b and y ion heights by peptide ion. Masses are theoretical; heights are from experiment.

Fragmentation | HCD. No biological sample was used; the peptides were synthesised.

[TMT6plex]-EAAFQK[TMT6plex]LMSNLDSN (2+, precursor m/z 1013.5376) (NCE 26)
[
359.213 7 "b1"
430.250 6 "b2"
501.287 5 "b3"
623.882 8 "b7²⁺"
648.355 3 "b4"
649.279 3 "y6"
689.402 15 "b8²⁺"
732.918 7 "b9²⁺"
776.414 3 "b5"
780.319 3 "y7"
789.939 13 "b10²⁺"
846.481 24 "b11²⁺"
903.995 100 "b12²⁺"
947.511 27 "b13²⁺"
1133.672 3 "b6"
1377.797 2 "b8"
1378.720 2 "y10"
]

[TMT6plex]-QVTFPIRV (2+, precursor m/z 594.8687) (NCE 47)
[
118.086 1 "y1"
274.187 12 "y2"
358.229 100 "b1"
387.271 2 "y3"
457.297 56 "b2"
484.324 14 "y4"
536.329 2 "b7²⁺"
558.345 99 "b3"
631.393 6 "y5"
705.413 54 "b4"
732.440 17 "y6"
802.466 2 "b5"
831.509 6 "y7"
915.550 6 "b6"
]

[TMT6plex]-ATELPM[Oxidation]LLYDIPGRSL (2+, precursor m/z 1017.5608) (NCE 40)
[
219.134 2 "y2"
301.207 26 "b1"
375.235 2 "y3"
402.255 23 "b2"
432.257 3 "y4"
529.309 48 "y5"
531.298 100 "b3"
642.393 85 "y6"
644.382 48 "b4"
741.434 4 "b5"
757.420 3 "y7"
888.470 3 "b6"
920.484 4 "y8"
1001.554 1 "b7"
1033.568 3 "y9"
1146.652 3 "y10"
1815.988 1 "b14"
]

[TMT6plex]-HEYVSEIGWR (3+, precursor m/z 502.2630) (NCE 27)
[
175.119 6 "y1"
248.639 13 "b2²⁺"
330.171 85 "b3²⁺"
330.677 24 "y5²⁺"
361.198 5 "y2"
367.229 14 "b1"
379.705 30 "b4²⁺"
418.220 52 "y3"
423.221 15 "b5²⁺"
423.727 11 "y7²⁺"
487.743 24 "b6²⁺"
496.272 42 "b2"
531.304 42 "y4"
659.335 48 "b3"
660.346 35 "y5"
747.378 100 "y6"
758.403 18 "b4"
846.447 17 "y7"
974.478 11 "b6"
]

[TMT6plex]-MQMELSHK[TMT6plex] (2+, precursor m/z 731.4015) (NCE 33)
[
361.211 62 "b1"
376.276 100 "y1"
487.271 9 "y6²⁺"
489.269 57 "b2"
513.335 58 "y2"
600.367 62 "y3"
620.310 26 "b3"
713.451 39 "y4"
749.352 69 "b4"
842.493 25 "y5"
862.436 47 "b5"
949.468 43 "b6"
973.534 23 "y6"
1086.527 17 "b7"
1101.592 21 "y7"
]

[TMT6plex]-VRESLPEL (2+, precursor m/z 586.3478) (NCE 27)
[
132.102 5 "y1"
261.145 2 "y2"
351.211 5 "b4²⁺"
358.197 65 "y3"
407.753 26 "b5²⁺"
456.279 24 "b6²⁺"
471.281 3 "y4"
520.801 100 "b7²⁺"
558.313 2 "y5"
614.382 5 "b3"
814.498 37 "b5"
1040.594 4 "b7"
]

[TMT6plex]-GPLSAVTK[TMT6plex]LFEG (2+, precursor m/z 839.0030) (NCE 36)
[
287.192 61 "b1"
384.244 10 "b2"
497.328 34 "b3"
584.361 36 "b4"
606.889 100 "b8²⁺"
655.398 46 "b5"
663.431 75 "b9²⁺"
736.966 57 "b10²⁺"
754.466 39 "b6"
801.487 65 "b11²⁺"
822.492 20 "y5"
855.514 27 "b7"
923.540 35 "y6"
1022.608 16 "y7"
1093.646 24 "y8"
1180.677 33 "y9"
]

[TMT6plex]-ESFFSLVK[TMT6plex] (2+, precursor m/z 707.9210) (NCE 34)
[
359.213 63 "b1"
376.276 100 "y1"
446.245 33 "b2"
475.344 35 "y2"
588.428 24 "y3"
593.313 35 "b3"
675.460 44 "y4"
740.382 38 "b4"
822.529 31 "y5"
827.414 22 "b5"
940.498 25 "b6"
969.597 14 "y6"
1039.566 26 "b7"
1056.629 24 "y7"
]

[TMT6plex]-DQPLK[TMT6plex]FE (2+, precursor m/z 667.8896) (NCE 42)
[
295.129 2 "y2"
345.197 100 "b1"
473.256 77 "b2"
520.829 21 "b5²⁺"
570.308 20 "b3"
594.363 6 "b6²⁺"
652.387 29 "y3"
683.393 25 "b4"
765.471 10 "y4"
862.524 47 "y5"
990.582 9 "y6"
]

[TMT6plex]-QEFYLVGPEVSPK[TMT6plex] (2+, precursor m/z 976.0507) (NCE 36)
[
358.229 22 "b1"
376.276 17 "y1"
473.328 100 "y2"
487.271 39 "b2"
560.361 37 "y3"
634.340 43 "b3"
659.429 13 "y4"
797.403 67 "b4"
885.524 23 "y6"
910.487 66 "b5"
942.546 56 "y7"
1009.556 41 "b6"
1041.614 19 "y8"
1066.577 17 "b7"
1292.672 6 "b9"
]

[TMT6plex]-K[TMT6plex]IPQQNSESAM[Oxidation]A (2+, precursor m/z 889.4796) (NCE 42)
[
237.090 18 "y2"
308.127 3 "y3"
584.366 39 "b6²⁺"
587.428 100 "b1"
627.882 21 "b7²⁺"
692.403 22 "b8²⁺"
700.512 41 "b2"
735.919 13 "b9²⁺"
797.565 1 "b3"
925.624 8 "b4"
1053.682 5 "b5"
1167.725 3 "b6"
1383.800 1 "b8"
]